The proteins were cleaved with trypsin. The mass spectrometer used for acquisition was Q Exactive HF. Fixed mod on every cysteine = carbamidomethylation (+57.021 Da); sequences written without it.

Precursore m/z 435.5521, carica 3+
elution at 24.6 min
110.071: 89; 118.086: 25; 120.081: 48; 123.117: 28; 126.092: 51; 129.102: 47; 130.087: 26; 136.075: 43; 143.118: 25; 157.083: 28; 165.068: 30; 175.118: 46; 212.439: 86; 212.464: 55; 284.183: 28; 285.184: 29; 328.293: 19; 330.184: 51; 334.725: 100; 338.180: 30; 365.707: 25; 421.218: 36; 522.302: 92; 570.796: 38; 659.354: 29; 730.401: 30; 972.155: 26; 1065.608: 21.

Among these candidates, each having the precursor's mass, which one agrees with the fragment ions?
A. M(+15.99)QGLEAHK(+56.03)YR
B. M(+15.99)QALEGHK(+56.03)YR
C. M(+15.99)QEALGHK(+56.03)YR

A.

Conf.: 90%
Peak labels: y3 = 522.302 | imm. H = 110.071 | y4²⁺ = 330.184 | y1 = 175.118 | imm. Y = 136.075 | y9-NH3²⁺ = 570.796 | y6-H2O²⁺ = 421.218 | y2 = 338.180 | y5 = 730.401 | y4 = 659.354 | y5²⁺ = 365.707